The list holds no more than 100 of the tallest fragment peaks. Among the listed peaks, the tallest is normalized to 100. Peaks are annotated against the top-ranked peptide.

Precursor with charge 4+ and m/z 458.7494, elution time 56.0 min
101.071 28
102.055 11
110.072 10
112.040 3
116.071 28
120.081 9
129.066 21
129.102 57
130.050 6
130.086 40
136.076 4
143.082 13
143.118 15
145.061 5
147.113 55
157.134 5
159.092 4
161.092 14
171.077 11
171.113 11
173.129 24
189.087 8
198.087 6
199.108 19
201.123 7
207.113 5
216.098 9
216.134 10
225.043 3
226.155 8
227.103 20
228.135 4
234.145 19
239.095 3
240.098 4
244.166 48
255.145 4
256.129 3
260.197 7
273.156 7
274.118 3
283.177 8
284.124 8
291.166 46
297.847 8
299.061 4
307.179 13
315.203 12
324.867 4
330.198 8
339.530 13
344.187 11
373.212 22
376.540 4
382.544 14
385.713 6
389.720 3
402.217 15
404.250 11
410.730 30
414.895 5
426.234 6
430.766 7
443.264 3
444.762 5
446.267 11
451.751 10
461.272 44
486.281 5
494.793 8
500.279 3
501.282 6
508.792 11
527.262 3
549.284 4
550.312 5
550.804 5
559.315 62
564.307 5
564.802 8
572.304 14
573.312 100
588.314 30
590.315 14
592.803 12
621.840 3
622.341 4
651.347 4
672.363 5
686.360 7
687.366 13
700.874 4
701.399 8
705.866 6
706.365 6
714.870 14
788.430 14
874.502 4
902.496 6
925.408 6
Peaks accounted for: y1 +K = 147.113 | y2 +S = 234.145 | y3 +G = 291.166 | y4 +L = 404.250 | y5 +G = 461.272 | y6 +E = 590.315 | y7 +P = 687.366 | y7 2+ = 344.187 | b1 +(ac)-S = 130.050 | b3 2+ +QH = 198.087 | b6 2+ +RLR = 410.730 | b7 3+ +V = 307.179 | b8 2+ +P = 508.792 | b8 3+ = 339.530 | b9 2+ +E = 573.312 | b9 3+ = 382.544 | b10 2+ +P = 621.840 | b10 3+ = 414.895 | b11 2+ +E = 686.360 | b12 2+ +G = 714.870 | y1-H2O = 129.102 | y1-NH3 = 130.086 | y2-H2O = 216.134 | y3-H2O = 273.156 | y5-H2O = 443.264 | y6-H2O = 572.304 | b2-H2O = 240.098 | b6-NH3 2+ = 402.217 | b7-NH3 = 902.496 | b7-NH3 2+ = 451.751 | b8-NH3 2+ = 500.279 | b9-H2O 2+ = 564.307 | b9-NH3 2+ = 564.802 | b12-H2O 2+ = 705.866 | a1 = 102.055 | int(GL-CO) = 143.118 | int(GS) = 145.061 | int(GL) = 171.113 | int(PE-CO) = 199.108 | int(PE) = 227.103 | int(GLG) = 228.135 | int(PEG) = 284.124 | immonium Q = 101.071 | immonium H = 110.072 | b10 2+ 13C = 622.341 | b12-H2O 2+ 13C = 706.365
Assignment: (ac)-SQHRLRVPEPEGLGSK
Reliability: very high
Calculated mass: 1830.9700 Da
Mass error: -0.8 ppm
Cleavages seen: 12 of 15
Protein: Isoform PLEC-1A of Plectin (Plec, Q9QXS1-3)
Protein positions: 2-17
Stretches of unproven order: Q2-H3, R4-R6

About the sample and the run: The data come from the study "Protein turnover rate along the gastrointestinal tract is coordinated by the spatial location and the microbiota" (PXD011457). Species sampled: Mus musculus. Conditions of this sample: fraction: SAX fraction pH 11. Proteins were cut into peptides with trypsin. Fragmentation by HCD.